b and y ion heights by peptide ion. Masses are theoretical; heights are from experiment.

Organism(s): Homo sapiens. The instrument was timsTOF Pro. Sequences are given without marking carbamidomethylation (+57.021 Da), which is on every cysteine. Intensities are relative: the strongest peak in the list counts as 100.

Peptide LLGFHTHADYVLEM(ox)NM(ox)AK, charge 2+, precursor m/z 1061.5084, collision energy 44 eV
431.265 66 = b4
568.324 74 = b5
626.264 69 = y5
669.372 100 = b6
877.468 77 = b8
967.459 59 = y8
1254.627 16 = b11

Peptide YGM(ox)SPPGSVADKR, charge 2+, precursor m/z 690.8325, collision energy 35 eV
303.214 100 = y2
368.127 61 = b3
455.159 55 = b4
489.278 42 = y4
552.212 25 = b5
588.346 42 = y5
675.378 56 = y6
732.400 31 = y7
829.453 26 = y8
892.387 15 = b9
926.505 27 = y9
1013.537 44 = y10

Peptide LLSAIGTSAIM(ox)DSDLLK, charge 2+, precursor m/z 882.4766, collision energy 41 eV
227.175 20 = b2
260.197 25 = y2
314.207 100 = b3
373.281 30 = y3
385.245 73 = b4
488.308 58 = y4
498.329 90 = b5
555.350 52 = b6
575.340 37 = y5
656.398 67 = b7
690.367 38 = y6
743.430 8 = b8
814.467 46 = b9
837.402 48 = y7
927.551 21 = b10
950.486 38 = y8
1021.523 43 = y9
1108.555 19 = y10
1209.603 48 = y11
1266.625 63 = y12
1276.645 8 = b13
1379.709 41 = y13
1391.672 54 = b14
1537.778 17 = y15

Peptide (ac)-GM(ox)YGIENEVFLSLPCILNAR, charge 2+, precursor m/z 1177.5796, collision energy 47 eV
360.199 62 = y3
473.283 100 = y4
586.367 42 = y5
843.451 88 = y7
956.535 72 = y8
1043.567 51 = y9
1156.651 38 = y10
1303.719 30 = y11
1402.787 39 = y12

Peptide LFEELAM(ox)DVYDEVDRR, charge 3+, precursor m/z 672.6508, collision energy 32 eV
261.160 60 = b2
331.220 39 = y2
337.683 51 = y5^2+
390.202 11 = b3
395.196 25 = y6^2+
446.247 11 = y3
519.245 23 = b4
526.262 27 = y8^2+
545.315 27 = y4
583.775 40 = y9^2+
632.329 13 = b5
657.293 44 = y10^2+
674.358 15 = y5
692.812 74 = y11^2+
749.354 38 = y12^2+
813.875 37 = y13^2+
850.401 4 = b7
878.396 100 = y14^2+
951.931 31 = y15^2+
952.448 20 = y7
1064.497 9 = b9

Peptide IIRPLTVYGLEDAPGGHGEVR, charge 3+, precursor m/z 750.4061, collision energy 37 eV
274.187 30 = y2
404.707 100 = y8^2+
440.225 67 = y9^2+
460.251 27 = y4
478.800 36 = b8^2+
480.329 34 = b4
507.311 51 = b9^2+
597.310 30 = y5
618.802 21 = y12^2+
628.374 38 = b11^2+
685.888 24 = b12^2+
694.461 14 = b6
721.406 17 = b13^2+
728.844 31 = y14^2+
778.379 28 = y15^2+
793.529 29 = b7
808.406 38 = y8
879.443 17 = y9
956.593 25 = b8
988.515 37 = b19^2+
994.470 6 = y10
1013.614 34 = b9
1123.513 23 = y11
1126.698 26 = b10
1370.768 24 = b12
1456.682 13 = y14

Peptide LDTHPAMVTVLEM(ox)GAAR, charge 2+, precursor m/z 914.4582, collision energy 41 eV
229.118 89 = b2
374.215 100 = y4
467.225 85 = b4
635.315 13 = b6
650.293 33 = y6
763.377 42 = y7
766.355 60 = b7
862.445 25 = y8
865.424 12 = b8
963.493 90 = y9
1062.561 70 = y10
1361.692 33 = y13

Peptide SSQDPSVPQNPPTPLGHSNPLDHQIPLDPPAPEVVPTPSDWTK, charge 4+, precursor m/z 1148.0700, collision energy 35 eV
434.240 67 = y3
466.230 42 = y8^2+
678.346 100 = y12^2+
701.310 69 = b7
733.352 60 = y6
810.917 73 = y15^2+
931.452 46 = y8
1030.520 24 = y9
1133.540 75 = b22^2+
1355.684 26 = y12

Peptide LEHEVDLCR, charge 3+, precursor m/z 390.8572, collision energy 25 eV
335.150 70 = y2
380.193 80 = b3
448.234 73 = y3
464.719 81 = y7^2+
509.235 62 = b4
563.261 31 = y4
662.329 78 = y5
723.331 47 = b6
791.372 100 = y6

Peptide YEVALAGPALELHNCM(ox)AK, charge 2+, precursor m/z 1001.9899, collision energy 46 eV
293.113 61 = b2
392.182 90 = b3
463.219 46 = b4
525.216 20 = y4
576.303 64 = b5
639.259 52 = y5
647.340 100 = b6
704.361 22 = b7
776.318 35 = y6
872.451 8 = b9
889.402 37 = y7
985.535 66 = b10
1018.444 39 = y8
1114.578 20 = b11
1131.529 8 = y9
1202.566 29 = y10
1227.662 30 = b12
1299.618 33 = y11
1356.640 43 = y12
1364.721 34 = b13
1427.677 43 = y13
1540.761 34 = y14

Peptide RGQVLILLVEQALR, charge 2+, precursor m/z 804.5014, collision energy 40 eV
288.203 74 = y2
441.257 81 = b4
487.299 68 = y4
554.341 82 = b5
616.341 100 = y5
667.425 64 = b6
715.410 61 = y6
780.509 45 = b7
828.494 26 = y7
992.661 35 = b9
1054.662 62 = y9
1121.704 38 = b10
1167.746 68 = y10
1249.763 40 = b11

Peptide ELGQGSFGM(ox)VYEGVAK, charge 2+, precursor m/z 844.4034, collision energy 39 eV
218.150 91 = y2
243.134 46 = b2
300.155 52 = b3
317.218 66 = y3
374.240 52 = y4
428.214 67 = b4
485.235 32 = b5
503.282 62 = y5
572.267 41 = b6
666.346 100 = y6
719.336 18 = b7
765.414 21 = y7
912.450 32 = y8
923.393 44 = b9
969.471 31 = y9
1022.461 34 = b10
1116.539 42 = y10
1203.571 71 = y11
1260.593 99 = y12
1371.589 13 = b13
1470.657 9 = b14

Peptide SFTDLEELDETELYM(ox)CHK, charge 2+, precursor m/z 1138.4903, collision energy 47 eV
284.172 37 = y2
336.155 35 = b3
444.202 35 = y3
451.182 69 = b4
564.266 18 = b5
591.238 52 = y4
693.309 91 = b6
754.301 100 = y5
822.352 17 = b7
867.385 35 = y6
935.436 35 = b8
996.428 9 = y7
1050.463 42 = b9
1097.475 29 = y8
1179.505 17 = b10
1226.518 35 = y9
1341.545 22 = y10
1583.672 16 = y12

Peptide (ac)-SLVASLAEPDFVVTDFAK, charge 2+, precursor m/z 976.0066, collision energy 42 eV
243.134 44 = b2
342.202 51 = b3
365.218 42 = y3
413.239 77 = b4
480.245 32 = y4
500.271 100 = b5
581.293 33 = y5
613.356 48 = b6
680.361 33 = y6
684.393 41 = b7
779.430 14 = y7
813.435 44 = b8
926.498 38 = y8
1041.525 18 = y9
1138.578 23 = y10
1267.620 33 = y11
1271.652 25 = b12
1338.658 47 = y12
1538.774 14 = y14
1609.811 20 = y15